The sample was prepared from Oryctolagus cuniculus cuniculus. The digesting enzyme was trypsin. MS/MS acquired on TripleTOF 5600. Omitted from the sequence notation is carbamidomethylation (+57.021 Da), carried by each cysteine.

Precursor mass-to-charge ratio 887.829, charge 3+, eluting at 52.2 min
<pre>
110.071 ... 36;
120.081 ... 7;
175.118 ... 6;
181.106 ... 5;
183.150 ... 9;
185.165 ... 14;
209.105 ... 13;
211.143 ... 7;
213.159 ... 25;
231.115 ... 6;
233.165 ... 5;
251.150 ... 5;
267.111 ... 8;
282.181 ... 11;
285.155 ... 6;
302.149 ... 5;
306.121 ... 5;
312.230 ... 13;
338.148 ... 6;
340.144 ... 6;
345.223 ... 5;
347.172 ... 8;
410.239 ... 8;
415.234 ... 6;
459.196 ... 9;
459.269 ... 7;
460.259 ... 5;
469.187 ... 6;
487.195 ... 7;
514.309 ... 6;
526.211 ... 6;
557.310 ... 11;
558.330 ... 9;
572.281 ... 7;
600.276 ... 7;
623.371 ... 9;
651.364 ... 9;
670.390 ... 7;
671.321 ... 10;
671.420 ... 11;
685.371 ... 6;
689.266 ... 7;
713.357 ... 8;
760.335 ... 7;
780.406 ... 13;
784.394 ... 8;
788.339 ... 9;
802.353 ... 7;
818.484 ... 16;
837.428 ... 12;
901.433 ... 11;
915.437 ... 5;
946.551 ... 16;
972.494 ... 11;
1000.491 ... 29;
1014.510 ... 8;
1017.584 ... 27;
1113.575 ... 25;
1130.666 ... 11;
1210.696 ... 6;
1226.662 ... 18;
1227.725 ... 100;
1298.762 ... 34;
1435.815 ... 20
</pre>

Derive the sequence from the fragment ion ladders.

Precursor record: m/z 887.829 | charge 3+ | neutral mass 2660.465 Da.

y ladder from the C-terminus, baseline water + proton = 19.018:
y1 175.118: +156.100 = R
y3 345.223: +170.105 = a gap consistent with A + V, or G + L/I
y4 459.269: +114.046 = N
y5 558.330: +99.061 = V
y6 671.420: +113.090 = L/I
y7 818.484: +147.064 = F
y8 946.551: +128.067 = Q
y9 1017.584: +71.033 = A
y10 1130.666: +113.082 = L/I
y11 1227.725: +97.059 = P
y12 1298.762: +71.037 = A
y13 1435.815: +137.053 = H
End of the y ladder to MH+: 1225.66 = a gap (residues unknown)

The b ions, taken from the N-terminus, build up from a proton (1.007):
b2 213.159: +212.152 = a gap consistent with L/I + V
b3 312.230: +99.071 = V
b5 514.309: +202.079 = a gap consistent with A + M, or T + T
b6 651.364: +137.055 = H
b7 780.406: +129.042 = E
b8 837.428: +57.022 = G
b9 1000.491: +163.063 = Y
b10 1113.575: +113.084 = L/I
b11 1226.662: +113.087 = L/I

Combined: [212.152 Da]V[202.079 Da]HEGYLLHAPLAQFLVN[170.105 Da]R. These steps give only the mass of each gap. L = Leu or Ile.

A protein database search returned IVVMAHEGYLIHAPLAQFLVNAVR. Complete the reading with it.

Gap 212.152 -> IV (212.152)
Gap 202.079 -> MA (202.078)
Gap 170.105 -> AV (170.106)
Peptide mass: 2660.462 Da (calculated).

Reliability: secure
Annotation:
- Imm-H, 110.071
- Imm-F, 120.081
- y1, 175.118
- AH-CO internal, 181.106
- PL-CO internal, 183.150
- a2, 185.165
- AH internal, 209.105
- PL internal, 211.143
- b2, 213.159
- VM internal, 231.115
- IH internal, 251.150
- HE internal, 267.111
- APL internal, 282.181
- VNA internal, 285.155
- b3, 312.230
- AHE internal, 338.148
- MAH internal, 340.144
- y3, 345.223
- AQF internal, 347.172
- PLAQ internal, 410.239
- y4, 459.269
- MAHE internal, 469.187
- HEGY internal, 487.195
- b5, 514.309
- PLAQF internal, 557.310
- y5, 558.330
- a6, 623.371
- b6, 651.364
- PLAQFL internal, 670.390
- y6, 671.420
- b7, 780.406
- y7, 818.484
- b8, 837.428
- y8, 946.551
- a9, 972.494
- b9, 1000.491
- y9, 1017.584
- b10, 1113.575
- y10, 1130.666
- y11-NH3, 1210.696
- b11, 1226.662
- y11, 1227.725
- y12, 1298.762
- y13, 1435.815